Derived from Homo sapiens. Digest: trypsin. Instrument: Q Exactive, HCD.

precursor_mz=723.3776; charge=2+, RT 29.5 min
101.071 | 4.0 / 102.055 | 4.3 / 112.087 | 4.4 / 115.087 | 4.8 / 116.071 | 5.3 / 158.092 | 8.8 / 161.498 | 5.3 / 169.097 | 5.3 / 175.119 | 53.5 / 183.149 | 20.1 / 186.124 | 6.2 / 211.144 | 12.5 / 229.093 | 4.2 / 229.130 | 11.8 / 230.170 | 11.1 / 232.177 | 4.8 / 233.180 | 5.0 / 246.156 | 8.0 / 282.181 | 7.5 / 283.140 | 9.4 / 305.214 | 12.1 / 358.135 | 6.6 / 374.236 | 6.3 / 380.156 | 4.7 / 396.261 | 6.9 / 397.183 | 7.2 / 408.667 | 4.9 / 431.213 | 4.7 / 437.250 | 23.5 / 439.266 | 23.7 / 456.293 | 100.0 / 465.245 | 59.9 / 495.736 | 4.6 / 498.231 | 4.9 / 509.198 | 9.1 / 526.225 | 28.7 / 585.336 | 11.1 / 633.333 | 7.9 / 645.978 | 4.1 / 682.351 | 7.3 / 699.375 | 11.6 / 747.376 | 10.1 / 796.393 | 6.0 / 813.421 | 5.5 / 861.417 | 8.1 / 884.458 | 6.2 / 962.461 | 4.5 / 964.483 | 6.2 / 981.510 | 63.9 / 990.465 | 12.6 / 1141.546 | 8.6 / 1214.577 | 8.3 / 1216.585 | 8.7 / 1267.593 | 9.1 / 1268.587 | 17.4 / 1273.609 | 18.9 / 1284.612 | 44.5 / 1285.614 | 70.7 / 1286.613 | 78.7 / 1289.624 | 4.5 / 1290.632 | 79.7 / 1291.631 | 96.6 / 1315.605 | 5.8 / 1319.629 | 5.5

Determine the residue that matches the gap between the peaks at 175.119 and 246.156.
Spacing 71.037 -> alanine (A), residue mass 71.037.

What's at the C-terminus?
It is arginine (R).

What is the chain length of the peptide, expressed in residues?
10 residues in total.

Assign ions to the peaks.
175.119: y1 +R; 246.156: y2 +A; 456.293: y4 +PI; 585.336: y5 +E; 699.375: y6 +N; 813.421: y7 +N; 884.458: y8 +A; 981.510: y9 +P; 465.245: b1 +(tmtpro)-C(cam); 633.333: b3 +PA; 747.376: b4 +N; 861.417: b5 +N; 990.465: b6 +E; 158.092: y1-NH3; 229.130: y2-NH3; 439.266: y4-NH3; 682.351: y6-NH3; 796.393: y7-NH3; 964.483: y9-NH3; 437.250: a1; 962.461: a6; 282.181: int PIA; 283.140: int PAN; 358.135: int NNE; 397.183: int PANN; 526.225: int PANNE; 102.055: imm E; 112.087: imm R-NH3; 305.214: cleaved tag

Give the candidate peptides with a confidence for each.
(tmtpro)-C(cam)PANNEPIAR
Conf.: high
Other candidates: -